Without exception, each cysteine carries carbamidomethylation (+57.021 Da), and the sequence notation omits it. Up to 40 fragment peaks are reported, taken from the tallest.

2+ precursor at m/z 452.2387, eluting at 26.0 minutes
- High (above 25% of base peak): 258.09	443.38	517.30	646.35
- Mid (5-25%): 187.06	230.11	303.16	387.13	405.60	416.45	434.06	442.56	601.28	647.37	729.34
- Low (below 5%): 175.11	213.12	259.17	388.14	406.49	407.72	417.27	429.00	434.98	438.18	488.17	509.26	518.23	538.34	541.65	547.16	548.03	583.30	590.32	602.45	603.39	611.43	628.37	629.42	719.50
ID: AWETLQR (prob. 99%)
PTMs: none; Theoretical neutral mass: 902.4610 Da; Mass error: +2.0 ppm; Cleavages seen: 5 of 6; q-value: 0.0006; Taxon: Mycobacterium tuberculosis; Neutral mass: 902.463 Da; Order taken from the database: A1-W2
Peaks accounted for:
* 175.11 = y1
* 230.11 = a2
* 258.09 = b2
* 303.16 = y2
* 387.13 = b3
* 388.14 = b3 13C
* 443.38 = precursor-H2O++
* 488.17 = b4
* 517.30 = y4
* 518.23 = y4 13C
* 583.30 = b5-H2O
* 601.28 = b5
* 628.37 = y5-H2O
* 629.42 = y5-H2O 13C
* 646.35 = y5
* 647.37 = y5 13C
* 729.34 = b6

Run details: Biological source: Mycobacterium tuberculosis variant bovis BCG. Protease for the digest: trypsin. Measured on LTQ Orbitrap Velos Pro. Fragment m/z values are accurate only to about 0.5.